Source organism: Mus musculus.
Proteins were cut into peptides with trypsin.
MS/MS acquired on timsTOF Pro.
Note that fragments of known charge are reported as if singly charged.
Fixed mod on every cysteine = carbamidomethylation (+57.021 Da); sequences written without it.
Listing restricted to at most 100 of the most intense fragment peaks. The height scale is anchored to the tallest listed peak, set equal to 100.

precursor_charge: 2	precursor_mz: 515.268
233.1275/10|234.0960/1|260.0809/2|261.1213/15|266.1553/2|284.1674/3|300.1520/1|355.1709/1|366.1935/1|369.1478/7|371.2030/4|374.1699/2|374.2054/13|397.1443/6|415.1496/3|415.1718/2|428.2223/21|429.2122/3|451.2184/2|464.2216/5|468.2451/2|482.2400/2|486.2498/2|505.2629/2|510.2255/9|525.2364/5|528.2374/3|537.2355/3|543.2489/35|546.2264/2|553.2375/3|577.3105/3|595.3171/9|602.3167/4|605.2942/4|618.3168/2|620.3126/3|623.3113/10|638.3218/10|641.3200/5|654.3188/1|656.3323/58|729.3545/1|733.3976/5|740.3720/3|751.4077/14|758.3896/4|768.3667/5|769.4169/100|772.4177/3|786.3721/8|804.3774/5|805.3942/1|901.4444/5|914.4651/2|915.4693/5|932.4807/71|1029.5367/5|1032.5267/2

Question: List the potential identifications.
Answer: PYLIDGSHK [very strong]

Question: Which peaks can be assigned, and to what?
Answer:
769.4169: y7
932.4807: y8
656.3323: y6
543.2489: y5
428.2223: y4
261.1213: b2
751.4077: y7-H2O
374.2054: b3
233.1275: a2
638.3218: y6-H2O
397.1443: int DGSH
641.3200: b6-H2O
525.2364: y5-H2O
1029.5367: prec
602.3167: b5
371.2030: y3
284.1674: y2
914.4651: y8-H2O
505.2629: int YLID